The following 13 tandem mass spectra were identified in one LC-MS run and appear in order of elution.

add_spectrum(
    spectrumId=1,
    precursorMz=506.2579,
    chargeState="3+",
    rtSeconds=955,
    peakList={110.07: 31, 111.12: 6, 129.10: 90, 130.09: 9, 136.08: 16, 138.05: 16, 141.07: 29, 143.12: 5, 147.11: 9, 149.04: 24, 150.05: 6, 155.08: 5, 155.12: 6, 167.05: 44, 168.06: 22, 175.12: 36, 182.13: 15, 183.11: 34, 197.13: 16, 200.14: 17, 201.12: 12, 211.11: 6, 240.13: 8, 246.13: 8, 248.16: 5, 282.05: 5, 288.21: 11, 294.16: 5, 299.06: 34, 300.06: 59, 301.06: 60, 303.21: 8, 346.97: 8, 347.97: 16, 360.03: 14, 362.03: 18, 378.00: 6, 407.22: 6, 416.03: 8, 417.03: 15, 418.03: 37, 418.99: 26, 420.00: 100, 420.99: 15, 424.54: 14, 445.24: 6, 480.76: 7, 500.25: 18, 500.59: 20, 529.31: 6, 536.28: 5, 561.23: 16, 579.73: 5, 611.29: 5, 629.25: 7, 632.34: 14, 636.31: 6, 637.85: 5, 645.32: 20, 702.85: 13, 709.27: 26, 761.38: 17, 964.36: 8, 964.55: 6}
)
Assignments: 175.12 = y1; 645.32 = y11^2; 500.59 = precursor-NH3^3; 761.38 = y6; 200.14 = a2; 632.34 = y5; 303.21 = y2; 480.76 = y8^2; 211.11 = b2-NH3; 636.31 = y11-H2O^2; 445.24 = y7^2; 536.28 = y9-H2O^2
Interpretation: QVEAEAKEEAEKR
Confidence in the match: high, 99%
Calculated mass: 1515.7529 Da; Intensity explained: 14%; Bond coverage: 7 of 12

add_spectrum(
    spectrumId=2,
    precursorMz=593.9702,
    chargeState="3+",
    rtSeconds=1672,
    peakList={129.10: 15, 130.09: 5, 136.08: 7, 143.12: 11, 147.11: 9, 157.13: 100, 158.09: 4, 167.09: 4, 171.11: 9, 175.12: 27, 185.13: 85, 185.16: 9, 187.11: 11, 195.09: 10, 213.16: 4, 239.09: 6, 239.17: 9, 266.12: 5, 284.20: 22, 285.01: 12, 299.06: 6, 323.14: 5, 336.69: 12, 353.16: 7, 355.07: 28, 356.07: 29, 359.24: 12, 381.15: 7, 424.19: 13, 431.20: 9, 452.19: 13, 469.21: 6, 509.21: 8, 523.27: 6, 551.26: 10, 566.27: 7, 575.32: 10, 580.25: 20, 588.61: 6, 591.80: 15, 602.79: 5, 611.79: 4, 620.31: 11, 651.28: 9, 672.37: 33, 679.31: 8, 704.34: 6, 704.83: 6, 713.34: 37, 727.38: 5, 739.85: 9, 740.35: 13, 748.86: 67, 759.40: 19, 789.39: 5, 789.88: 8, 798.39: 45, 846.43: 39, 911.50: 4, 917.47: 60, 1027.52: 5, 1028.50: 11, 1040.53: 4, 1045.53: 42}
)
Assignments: 157.13 = a2; 185.13 = b2; 748.86 = y15^2; 917.47 = y9; 798.39 = y16^2; 1045.53 = y10; 846.43 = y8; 713.34 = y14^2; 672.37 = y6; 175.12 = y1; 284.20 = b3; 759.40 = y7; 591.80 = y11^2; 452.19 = internal EGHQ; 740.35 = y15-NH3^2; 424.19 = internal HQAS; 336.69 = y6^2; 359.24 = y3; 620.31 = y12^2; 143.12 = internal VA-CO; 1028.50 = y10-NH3; 195.09 = internal GH; 575.32 = y5; 739.85 = y15-H2O^2; 171.11 = internal VA; 185.16 = internal LV-CO; 789.88 = y16-NH3^2; 381.15 = internal GEGH; 704.83 = y14-NH3^2; 704.34 = y14-H2O^2; 523.27 = y10^2; 266.12 = internal HQ; 789.39 = y16-H2O^2; 323.14 = internal GHQ; 1027.52 = y10-H2O; 167.09 = internal GH-CO; 213.16 = internal LV; 611.79 = y12-NH3^2; 158.09 = y1-NH3
Interpretation: ALVAGEGHQASSPSEAIR
Confidence in the match: high, 99%
Calculated mass: 1778.8911 Da; Intensity explained: 77%; Bond coverage: 13 of 17

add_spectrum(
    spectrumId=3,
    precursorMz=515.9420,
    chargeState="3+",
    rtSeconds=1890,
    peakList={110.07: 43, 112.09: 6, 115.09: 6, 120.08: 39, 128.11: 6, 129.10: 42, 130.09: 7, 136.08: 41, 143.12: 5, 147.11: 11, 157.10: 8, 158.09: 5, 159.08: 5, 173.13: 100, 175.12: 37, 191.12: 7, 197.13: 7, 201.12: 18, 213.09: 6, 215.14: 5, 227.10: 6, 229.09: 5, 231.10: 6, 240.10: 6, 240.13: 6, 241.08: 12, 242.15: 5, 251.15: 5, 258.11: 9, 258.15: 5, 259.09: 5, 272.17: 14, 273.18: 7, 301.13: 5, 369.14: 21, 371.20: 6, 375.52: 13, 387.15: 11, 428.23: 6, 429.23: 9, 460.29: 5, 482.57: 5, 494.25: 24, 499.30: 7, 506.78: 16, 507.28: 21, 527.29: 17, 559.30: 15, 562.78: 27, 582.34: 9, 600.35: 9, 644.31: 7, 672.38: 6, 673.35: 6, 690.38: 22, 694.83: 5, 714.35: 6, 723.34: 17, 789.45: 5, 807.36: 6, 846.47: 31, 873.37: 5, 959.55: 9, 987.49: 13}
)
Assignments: 173.13 = a2; 129.10 = y1-H2O; 846.47 = y8; 690.38 = y6; 369.14 = internal EEQ-H2O; 201.12 = b2; 147.11 = y1; 387.15 = internal EEQ; 959.55 = y9; 130.09 = y1-NH3; 240.13 = internal GVT-H2O; 673.35 = y12^2; 789.45 = y7; 258.15 = internal GVT; 460.29 = y4
Interpretation: SIEEQIGVTENAKK
Confidence in the match: high, 99%
Calculated mass: 1544.8046 Da; Intensity explained: 35%; Bond coverage: 7 of 13

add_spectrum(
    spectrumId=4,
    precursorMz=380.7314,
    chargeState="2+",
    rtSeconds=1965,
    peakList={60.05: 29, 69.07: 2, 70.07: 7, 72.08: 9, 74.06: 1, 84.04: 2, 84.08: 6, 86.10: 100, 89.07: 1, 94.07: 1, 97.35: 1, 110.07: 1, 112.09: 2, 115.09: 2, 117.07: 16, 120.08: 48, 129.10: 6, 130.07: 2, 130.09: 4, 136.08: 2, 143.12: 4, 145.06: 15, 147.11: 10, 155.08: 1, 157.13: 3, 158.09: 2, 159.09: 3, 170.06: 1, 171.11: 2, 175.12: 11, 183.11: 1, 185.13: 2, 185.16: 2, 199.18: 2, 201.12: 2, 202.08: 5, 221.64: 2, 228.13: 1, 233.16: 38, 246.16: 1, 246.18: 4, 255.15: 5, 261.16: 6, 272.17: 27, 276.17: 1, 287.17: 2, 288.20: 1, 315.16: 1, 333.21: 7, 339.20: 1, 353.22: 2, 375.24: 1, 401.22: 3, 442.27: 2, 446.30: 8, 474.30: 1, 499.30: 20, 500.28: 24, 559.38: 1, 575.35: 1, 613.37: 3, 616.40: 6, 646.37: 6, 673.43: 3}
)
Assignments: 86.10 = Imm-L/I; 60.05 = a1; 117.07 = a2; 145.06 = b2; 147.11 = y1; 72.08 = Imm-V; 446.30 = y4; 333.21 = y3; 129.10 = y1-H2O; 616.40 = y6; 84.08 = Imm-K-NH3; 202.08 = b3; 246.18 = y2; 143.12 = internal GL-CO; 130.09 = y1-NH3; 673.43 = y7; 201.12 = internal LS; 287.17 = a4; 171.11 = internal GL; 228.13 = internal GGL; 559.38 = y5; 183.11 = internal LS-H2O; 315.16 = b4
Interpretation: SGGLLSVK
Confidence in the match: high, 99%
Calculated mass: 759.4491 Da; Intensity explained: 50%; Bond coverage: 7 of 7

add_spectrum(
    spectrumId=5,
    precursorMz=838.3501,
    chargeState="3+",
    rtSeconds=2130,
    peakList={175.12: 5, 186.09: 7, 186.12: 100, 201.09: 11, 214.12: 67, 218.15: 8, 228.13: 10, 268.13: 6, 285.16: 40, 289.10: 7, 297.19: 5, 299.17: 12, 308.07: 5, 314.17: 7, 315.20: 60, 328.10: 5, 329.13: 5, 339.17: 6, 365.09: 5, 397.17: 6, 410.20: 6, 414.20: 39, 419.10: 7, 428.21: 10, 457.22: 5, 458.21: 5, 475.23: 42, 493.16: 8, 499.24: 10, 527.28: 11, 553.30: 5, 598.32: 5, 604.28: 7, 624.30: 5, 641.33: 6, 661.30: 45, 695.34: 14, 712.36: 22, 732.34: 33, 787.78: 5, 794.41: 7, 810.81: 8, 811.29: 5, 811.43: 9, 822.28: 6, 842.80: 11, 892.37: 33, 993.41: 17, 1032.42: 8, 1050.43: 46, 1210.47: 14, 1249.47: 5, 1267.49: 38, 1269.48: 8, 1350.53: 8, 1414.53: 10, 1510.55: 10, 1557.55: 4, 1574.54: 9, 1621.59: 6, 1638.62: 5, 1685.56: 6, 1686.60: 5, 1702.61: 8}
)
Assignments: 186.12 = a2; 214.12 = b2; 315.20 = y3; 1050.43 = y10; 661.30 = y6; 475.23 = y4; 285.16 = b3; 414.20 = b4; 1267.49 = y12; 732.34 = y7; 892.37 = y8; 712.36 = b7; 993.41 = y9; 1210.47 = y11; 695.34 = b7-NH3; 299.17 = internal INA; 201.09 = internal AE; 527.28 = b5; 842.80 = y15-H2O^2; 228.13 = internal IN; 1510.55 = y14-CH4SO; 428.21 = internal AEIN; 1414.53 = y13; 811.43 = b8; 218.15 = y2; 493.16 = internal QC[Carbamidomethyl]M[Oxidation]G; 1032.42 = y10-H2O; 1702.61 = y15; 1350.53 = y13-CH4SO; 314.17 = internal AEI; 794.41 = b8-NH3; 186.09 = internal NA; 604.28 = y5; 289.10 = internal QC[Carbamidomethyl]; 268.13 = b3-NH3; 397.17 = b4-NH3; 641.33 = b6; 1638.62 = y15-CH4SO; 458.21 = y4-NH3; 787.78 = y14^2; 308.07 = internal C[Carbamidomethyl]M[Oxidation]; 365.09 = internal C[Carbamidomethyl]M[Oxidation]G; 457.22 = y4-H2O; 624.30 = b6-NH3; 1249.47 = y12-H2O; 297.19 = y3-H2O; 329.13 = internal C[Carbamidomethyl]PA
Interpretation: NVAEINAVQC[Carbamidomethyl]M[Oxidation]GC[Carbamidomethyl]GTC[Carbamidomethyl]AGEC[Carbamidomethyl]PAK
Confidence in the match: high, 99%
Calculated mass: 2512.0273 Da; Intensity explained: 89%; Bond coverage: 20 of 22

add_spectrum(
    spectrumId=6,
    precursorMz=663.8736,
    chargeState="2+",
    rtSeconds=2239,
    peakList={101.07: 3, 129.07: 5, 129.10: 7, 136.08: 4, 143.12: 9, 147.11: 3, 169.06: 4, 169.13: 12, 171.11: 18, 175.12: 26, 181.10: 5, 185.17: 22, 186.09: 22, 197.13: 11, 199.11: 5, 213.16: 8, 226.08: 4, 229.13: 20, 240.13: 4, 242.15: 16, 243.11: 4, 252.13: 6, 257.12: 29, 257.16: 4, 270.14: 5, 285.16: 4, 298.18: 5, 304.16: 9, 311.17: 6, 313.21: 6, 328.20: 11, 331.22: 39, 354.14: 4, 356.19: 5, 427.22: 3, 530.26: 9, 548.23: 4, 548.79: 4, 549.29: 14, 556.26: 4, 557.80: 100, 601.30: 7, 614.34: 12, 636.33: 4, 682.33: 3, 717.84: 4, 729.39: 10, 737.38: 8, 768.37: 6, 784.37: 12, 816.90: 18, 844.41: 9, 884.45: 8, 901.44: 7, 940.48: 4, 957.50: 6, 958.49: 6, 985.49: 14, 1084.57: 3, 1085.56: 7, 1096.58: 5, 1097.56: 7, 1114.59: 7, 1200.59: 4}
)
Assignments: 557.80 = y9^2; 331.22 = y2; 175.12 = y1; 185.17 = a2; 549.29 = y9-NH3^2; 614.34 = y10^2; 213.16 = b2; 1114.59 = y9; 901.44 = y7-NH3; 1097.56 = y9-NH3; 313.21 = y2-H2O; 1096.58 = y9-H2O; 298.18 = internal PVT; 548.79 = y9-H2O^2; 556.26 = internal PVTEE; 427.22 = internal PVTE
Interpretation: VLPVTEEIDRR
Confidence in the match: fairly high, 90%
Calculated mass: 1325.7303 Da; Intensity explained: 41%; Bond coverage: 4 of 10
Likely interfering peptide: AGGAVPTAYDQIDKAPEER/3 at m/z 663.33, with 129.07 = b2; 186.09 = b3; 257.12 = b4; 304.16 = y2; 356.19 = b5; 530.26 = y4; 601.30 = y5; 729.39 = y6; 844.41 = y7; 957.50 = y8; 1085.56 = y9; 1200.59 = y10

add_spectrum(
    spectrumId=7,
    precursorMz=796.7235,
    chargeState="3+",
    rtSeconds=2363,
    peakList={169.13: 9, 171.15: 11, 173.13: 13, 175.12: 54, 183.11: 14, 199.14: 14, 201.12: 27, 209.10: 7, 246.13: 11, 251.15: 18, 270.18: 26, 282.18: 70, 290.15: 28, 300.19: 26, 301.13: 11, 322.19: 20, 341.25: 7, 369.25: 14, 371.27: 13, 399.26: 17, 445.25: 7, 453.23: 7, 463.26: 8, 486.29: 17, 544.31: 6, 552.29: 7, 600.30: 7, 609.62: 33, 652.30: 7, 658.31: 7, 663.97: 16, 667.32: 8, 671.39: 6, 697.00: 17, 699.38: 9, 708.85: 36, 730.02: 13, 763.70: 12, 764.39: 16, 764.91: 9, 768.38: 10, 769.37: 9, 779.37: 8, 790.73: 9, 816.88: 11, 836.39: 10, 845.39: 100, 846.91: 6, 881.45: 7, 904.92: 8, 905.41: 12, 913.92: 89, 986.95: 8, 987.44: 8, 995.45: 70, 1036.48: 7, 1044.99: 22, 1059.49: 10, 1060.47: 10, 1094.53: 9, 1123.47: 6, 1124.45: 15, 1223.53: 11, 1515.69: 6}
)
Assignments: 845.39 = y15^2; 913.92 = y16^2; 282.18 = b3-H2O; 995.45 = y17^2; 175.12 = y1; 708.85 = y12^2; 290.15 = y2; 201.12 = b2; 300.19 = b3; 1044.99 = y18^2; 697.00 = y18^3; 399.26 = b4; 199.14 = internal VV; 183.11 = b2-H2O; 371.27 = a4; 173.13 = a2; 730.02 = y19^3; 905.41 = y16-NH3^2; 763.70 = y20^3; 171.15 = internal VV-CO; 301.13 = internal YH; 816.88 = y14^2; 836.39 = y15-H2O^2; 699.38 = b6; 790.73 = precursor-H2O^3; 1094.53 = y19^2; 463.26 = internal TVVY; 779.37 = y7-H2O; 904.92 = y16-H2O^2; 1036.48 = y18-NH3^2; 544.31 = b5-H2O
Interpretation: VTVVYHGTDTNTFRPPSPEDR
Confidence in the match: high, 99%
Calculated mass: 2387.1506 Da; Intensity explained: 67%; Bond coverage: 10 of 20

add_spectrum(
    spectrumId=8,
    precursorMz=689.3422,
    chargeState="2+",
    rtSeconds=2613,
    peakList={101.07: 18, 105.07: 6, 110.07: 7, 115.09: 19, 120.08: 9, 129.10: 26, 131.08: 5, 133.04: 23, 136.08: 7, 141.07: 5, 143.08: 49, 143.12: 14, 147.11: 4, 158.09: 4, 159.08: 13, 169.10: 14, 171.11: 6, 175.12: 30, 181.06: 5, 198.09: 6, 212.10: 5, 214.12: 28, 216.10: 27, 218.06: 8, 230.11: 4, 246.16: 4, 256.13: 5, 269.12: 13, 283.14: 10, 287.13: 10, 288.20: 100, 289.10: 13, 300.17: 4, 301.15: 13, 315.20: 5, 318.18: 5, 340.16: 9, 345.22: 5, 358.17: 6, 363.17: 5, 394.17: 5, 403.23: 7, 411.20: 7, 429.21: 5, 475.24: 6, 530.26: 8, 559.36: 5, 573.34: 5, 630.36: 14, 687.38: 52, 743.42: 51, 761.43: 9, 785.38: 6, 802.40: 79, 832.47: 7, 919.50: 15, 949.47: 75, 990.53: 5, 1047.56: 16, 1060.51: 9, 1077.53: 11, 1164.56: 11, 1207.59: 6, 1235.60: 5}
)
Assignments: 288.20 = y2; 802.40 = y8; 949.47 = y9; 687.38 = y7; 143.08 = b2; 175.12 = y1; 214.12 = b3; 216.10 = internal SQ; 115.09 = a2; 101.07 = Imm-Q; 143.12 = internal GL-CO; 630.36 = y6; 159.08 = internal AS; 269.12 = internal ASQ-H2O; 301.15 = b4; 1164.56 = y11; 1077.53 = y10; 287.13 = internal ASQ; 283.14 = b4-H2O; 120.08 = Imm-F; 1060.51 = y10-NH3; 530.26 = y10-H2O^2; 411.20 = b5-H2O; 403.23 = y3; 475.24 = y9^2; 171.11 = internal GL; 785.38 = y8-NH3; 198.09 = internal SQ-H2O; 358.17 = internal AASQ; 573.34 = y5; 429.21 = b5; 131.08 = internal AS-CO; 363.17 = internal SQF; 141.07 = internal AS-H2O; 212.10 = internal AAS-H2O; 1235.60 = y12; 158.09 = y1-NH3; 230.11 = internal AAS
Interpretation: AAASQFDGGGLDIR
Confidence in the match: high, 99%
Calculated mass: 1376.6684 Da; Intensity explained: 72%; Bond coverage: 11 of 13

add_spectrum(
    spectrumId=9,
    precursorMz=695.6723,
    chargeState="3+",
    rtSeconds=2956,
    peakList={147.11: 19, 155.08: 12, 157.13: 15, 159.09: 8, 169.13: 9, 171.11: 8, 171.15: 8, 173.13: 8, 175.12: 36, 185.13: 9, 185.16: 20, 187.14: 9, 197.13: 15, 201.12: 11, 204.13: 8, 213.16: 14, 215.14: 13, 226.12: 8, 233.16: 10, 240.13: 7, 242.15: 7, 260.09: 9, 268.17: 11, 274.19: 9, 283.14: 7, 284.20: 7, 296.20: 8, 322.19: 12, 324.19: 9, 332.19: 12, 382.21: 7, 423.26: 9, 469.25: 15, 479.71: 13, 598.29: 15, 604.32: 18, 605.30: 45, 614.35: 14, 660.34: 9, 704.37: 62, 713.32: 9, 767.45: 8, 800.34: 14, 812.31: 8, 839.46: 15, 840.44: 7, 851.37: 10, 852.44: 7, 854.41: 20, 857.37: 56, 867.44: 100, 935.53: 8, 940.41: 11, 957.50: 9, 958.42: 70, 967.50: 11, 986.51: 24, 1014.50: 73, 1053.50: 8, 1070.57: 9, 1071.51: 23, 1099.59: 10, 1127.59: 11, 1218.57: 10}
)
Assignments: 867.44 = b7; 1014.50 = b8; 958.42 = y9; 704.37 = b6; 857.37 = y8; 605.30 = b5; 986.51 = a8; 1071.51 = y10; 147.11 = y1; 469.25 = y4; 598.29 = y5; 197.13 = internal LT-H2O; 479.71 = y9^2; 215.14 = internal LT; 332.19 = y3; 1127.59 = b9; 940.41 = y9-H2O; 1099.59 = a9; 1218.57 = y11; 713.32 = y6; 187.14 = internal LT-CO; 260.09 = internal GSD; 1053.50 = y10-H2O
Interpretation: LRGYDVYFLTGSDEHGQK
Confidence in the match: high, 99%
Calculated mass: 2083.9963 Da; Intensity explained: 59%; Bond coverage: 11 of 17

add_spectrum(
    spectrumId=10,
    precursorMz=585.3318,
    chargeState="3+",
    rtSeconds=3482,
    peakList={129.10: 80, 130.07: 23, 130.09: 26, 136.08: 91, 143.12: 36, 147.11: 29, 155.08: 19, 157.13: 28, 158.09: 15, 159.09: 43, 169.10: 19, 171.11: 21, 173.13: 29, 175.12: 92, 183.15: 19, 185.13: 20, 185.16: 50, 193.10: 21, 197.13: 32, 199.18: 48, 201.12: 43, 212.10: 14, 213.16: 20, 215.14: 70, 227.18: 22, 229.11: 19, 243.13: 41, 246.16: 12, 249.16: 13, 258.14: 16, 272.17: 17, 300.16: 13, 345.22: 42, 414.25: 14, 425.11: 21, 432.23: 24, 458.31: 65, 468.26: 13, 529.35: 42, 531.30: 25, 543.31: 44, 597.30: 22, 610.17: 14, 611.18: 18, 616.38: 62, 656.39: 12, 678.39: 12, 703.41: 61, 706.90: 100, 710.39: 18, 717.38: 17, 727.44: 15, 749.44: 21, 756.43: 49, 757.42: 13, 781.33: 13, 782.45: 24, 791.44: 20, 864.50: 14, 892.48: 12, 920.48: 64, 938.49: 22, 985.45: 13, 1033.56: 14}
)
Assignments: 706.90 = y13^2; 175.12 = y1; 215.14 = a2; 458.31 = y4; 920.48 = b8-H2O; 616.38 = y6; 703.41 = y7; 756.43 = y14^2; 529.35 = y5; 345.22 = y3; 243.13 = b2; 938.49 = b8; 597.30 = internal PRVDE; 791.44 = b7-H2O; 158.09 = y1-NH3; 1033.56 = b9-H2O; 468.26 = internal PRVD; 246.16 = y2
Interpretation: ELVPRVDELSSAIVAR
Confidence in the match: high, 99%
Calculated mass: 1752.9734 Da; Intensity explained: 41%; Bond coverage: 10 of 15

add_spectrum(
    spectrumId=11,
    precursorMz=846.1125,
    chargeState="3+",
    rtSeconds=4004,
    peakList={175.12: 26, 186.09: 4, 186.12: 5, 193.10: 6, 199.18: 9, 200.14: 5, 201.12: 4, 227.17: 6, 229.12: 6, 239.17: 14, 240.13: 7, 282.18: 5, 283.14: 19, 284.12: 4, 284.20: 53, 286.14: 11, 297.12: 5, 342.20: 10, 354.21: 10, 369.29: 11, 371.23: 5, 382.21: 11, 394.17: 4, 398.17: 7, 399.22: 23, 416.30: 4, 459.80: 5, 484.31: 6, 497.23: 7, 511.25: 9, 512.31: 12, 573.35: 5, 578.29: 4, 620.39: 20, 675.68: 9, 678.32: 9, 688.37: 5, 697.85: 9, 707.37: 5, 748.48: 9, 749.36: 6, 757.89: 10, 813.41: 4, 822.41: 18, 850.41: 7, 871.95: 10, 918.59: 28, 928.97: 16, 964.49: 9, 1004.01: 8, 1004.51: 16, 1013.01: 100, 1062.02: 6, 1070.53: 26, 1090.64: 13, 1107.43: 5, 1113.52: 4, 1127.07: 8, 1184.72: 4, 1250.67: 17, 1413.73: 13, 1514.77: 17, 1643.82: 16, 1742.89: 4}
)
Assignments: 1013.01 = y18^2; 284.20 = b3; 918.59 = y8; 1070.53 = y19^2; 175.12 = y1; 399.22 = internal GLLD; 620.39 = y5; 283.14 = internal PAN; 822.41 = y14^2; 1514.77 = y13; 1250.67 = y11; 1643.82 = y14; 1004.51 = y18-NH3^2; 928.97 = y16^2; 1090.64 = y10; 1413.73 = y12; 512.31 = b5; 382.21 = internal PANV; 286.14 = internal DGL; 871.95 = y15^2; 757.89 = y13^2; 342.20 = internal LLD; 964.49 = y17^2; 748.48 = y6; 511.25 = internal PANVE; 199.18 = internal LL-CO; 1127.07 = y20^2; 1004.01 = y18-H2O^2; 398.17 = internal DPAN; 484.31 = a5; 229.12 = internal LD; 227.17 = internal LL; 1062.02 = y19-NH3^2; 200.14 = y3-NH3^2; 707.37 = y12^2; 459.80 = y8^2; 186.12 = internal KG; 201.12 = internal LD-CO; 416.30 = y3; 284.12 = internal DPA; 813.41 = y14-H2O^2; 1742.89 = y15; 186.09 = internal AN
Interpretation: LGLLDPANVETYC[Carbamidomethyl]GDGLKGFLKR
Confidence in the match: high, 99%
Calculated mass: 2535.3155 Da; Intensity explained: 81%; Bond coverage: 16 of 22

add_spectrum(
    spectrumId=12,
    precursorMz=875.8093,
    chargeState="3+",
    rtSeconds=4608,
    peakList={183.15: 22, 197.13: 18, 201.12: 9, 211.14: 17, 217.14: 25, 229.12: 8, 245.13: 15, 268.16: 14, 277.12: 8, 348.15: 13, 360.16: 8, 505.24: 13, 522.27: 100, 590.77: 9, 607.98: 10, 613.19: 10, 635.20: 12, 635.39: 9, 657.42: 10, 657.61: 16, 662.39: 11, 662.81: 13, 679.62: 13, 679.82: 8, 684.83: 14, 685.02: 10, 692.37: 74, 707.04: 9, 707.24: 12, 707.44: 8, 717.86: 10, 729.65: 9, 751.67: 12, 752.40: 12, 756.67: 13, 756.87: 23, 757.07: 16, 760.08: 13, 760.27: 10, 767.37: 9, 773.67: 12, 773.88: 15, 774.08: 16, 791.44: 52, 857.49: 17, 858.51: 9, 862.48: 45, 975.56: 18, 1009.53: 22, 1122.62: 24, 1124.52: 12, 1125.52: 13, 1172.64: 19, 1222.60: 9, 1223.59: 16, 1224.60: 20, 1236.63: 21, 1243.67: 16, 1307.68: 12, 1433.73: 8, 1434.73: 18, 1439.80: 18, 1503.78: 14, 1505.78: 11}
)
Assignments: 522.27 = y4; 692.37 = y6; 791.44 = y7; 862.48 = y8; 1122.62 = b10; 1009.53 = b9; 1236.63 = y12; 1172.64 = y12-CH4SO; 1439.80 = y15-CH4SO; 975.56 = y9; 1243.67 = y13-CH4SO; 1503.78 = y15; 268.16 = internal PVA; 348.15 = internal FEA; 505.24 = y4-NH3; 752.40 = b15^2; 1307.68 = y13; 662.39 = b6
Interpretation: GYKVTIFEALPVAGGM[Oxidation]LAVGIPSYR
Confidence in the match: fairly high, 90%
Calculated mass: 2624.4036 Da; Intensity explained: 46%; Bond coverage: 11 of 24

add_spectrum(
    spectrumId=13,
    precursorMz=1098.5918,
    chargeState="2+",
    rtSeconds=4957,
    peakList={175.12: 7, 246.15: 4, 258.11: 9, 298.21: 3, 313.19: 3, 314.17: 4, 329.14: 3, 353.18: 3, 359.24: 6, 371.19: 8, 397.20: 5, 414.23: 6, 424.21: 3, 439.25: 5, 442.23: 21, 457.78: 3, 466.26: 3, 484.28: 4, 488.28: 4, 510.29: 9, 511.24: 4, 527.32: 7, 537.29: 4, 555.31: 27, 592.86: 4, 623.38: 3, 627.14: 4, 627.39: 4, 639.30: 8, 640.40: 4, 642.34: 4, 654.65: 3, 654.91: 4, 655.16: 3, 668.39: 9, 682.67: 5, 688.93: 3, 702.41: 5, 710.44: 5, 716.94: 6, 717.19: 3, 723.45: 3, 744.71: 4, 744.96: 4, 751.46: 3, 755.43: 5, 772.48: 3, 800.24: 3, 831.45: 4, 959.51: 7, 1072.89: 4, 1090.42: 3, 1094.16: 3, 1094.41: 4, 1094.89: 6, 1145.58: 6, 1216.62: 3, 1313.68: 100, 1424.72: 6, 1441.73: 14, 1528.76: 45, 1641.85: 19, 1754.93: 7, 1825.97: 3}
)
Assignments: 1313.68 = y11; 1528.76 = y13; 555.31 = b6; 442.23 = b5; 1641.85 = y14; 1441.73 = y12; 668.39 = b7; 258.11 = b3; 371.19 = b4; 527.32 = a6; 1754.93 = y15; 175.12 = y1; 959.51 = y8; 414.23 = a5; 1145.58 = y9; 359.24 = y3; 1424.72 = y12-NH3; 702.41 = y6; 755.43 = b8; 314.17 = internal AEL; 831.45 = y7; 488.28 = y4; 537.29 = b6-H2O; 640.40 = a7; 246.15 = y2; 424.21 = b5-H2O; 1825.97 = y16; 353.18 = b4-H2O; 298.21 = internal LAL; 1216.62 = y10
Interpretation: GAELALLSQPAWQETLELAR
Confidence in the match: high, 99%
Calculated mass: 2195.1586 Da; Intensity explained: 72%; Bond coverage: 16 of 19

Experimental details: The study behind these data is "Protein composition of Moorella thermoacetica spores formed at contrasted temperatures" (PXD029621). Sample species: Moorella thermoacetica ATCC 39073. Sample details: strain: ATCC 39073; material: spores; treatment: sporulation at 55 °C; medium: meat liver agar; extract: total spore protein extract. Proteolysis was carried out with trypsin. Acquisition details: instrument Exactive Plus, fragmentation HCD.